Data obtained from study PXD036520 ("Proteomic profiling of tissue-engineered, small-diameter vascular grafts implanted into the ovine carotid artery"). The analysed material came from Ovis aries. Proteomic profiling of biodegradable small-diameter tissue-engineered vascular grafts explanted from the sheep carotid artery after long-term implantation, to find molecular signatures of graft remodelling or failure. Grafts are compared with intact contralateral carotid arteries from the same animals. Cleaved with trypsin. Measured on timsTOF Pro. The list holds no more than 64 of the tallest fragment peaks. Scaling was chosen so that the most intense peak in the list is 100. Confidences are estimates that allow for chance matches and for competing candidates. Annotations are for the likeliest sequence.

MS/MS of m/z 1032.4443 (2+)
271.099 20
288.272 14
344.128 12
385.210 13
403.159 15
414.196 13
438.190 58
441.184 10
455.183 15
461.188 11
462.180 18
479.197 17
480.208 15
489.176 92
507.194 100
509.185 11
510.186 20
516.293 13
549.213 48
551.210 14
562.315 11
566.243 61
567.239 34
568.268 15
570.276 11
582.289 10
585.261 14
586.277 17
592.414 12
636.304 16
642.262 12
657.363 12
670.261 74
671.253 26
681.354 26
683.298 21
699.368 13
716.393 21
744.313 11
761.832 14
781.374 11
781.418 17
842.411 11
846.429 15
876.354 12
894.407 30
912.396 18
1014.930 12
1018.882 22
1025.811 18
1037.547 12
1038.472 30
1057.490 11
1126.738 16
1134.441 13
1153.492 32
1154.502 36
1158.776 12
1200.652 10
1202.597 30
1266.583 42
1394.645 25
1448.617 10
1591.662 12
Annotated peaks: 438.19 is y3 +C[Carbamidomethyl]MK, 566.24 is y4 +Q, 894.41 is y7 +NTI, 1038.47 is y9 +GS, 1153.49 is y10 +D, 1266.58 is y11 +L, 1394.65 is y12 +Q, 344.13 is b3 +C[Pyro-carbamidomethyl]LS, 507.19 is b4 +Y, 670.26 is b5 +Y, 549.21 is y4-NH3, 489.18 is b4-H2O, 479.20 is a4, 642.26 is a5, 414.20 is int(QLDG), 1154.50 is y10 isotope
Candidates:
* C[Pyro-carbamidomethyl]LSYYQLDGSNTIQC[Carbamidomethyl]MK - fair, 70%
Precursor neutral mass: 2062.874 Da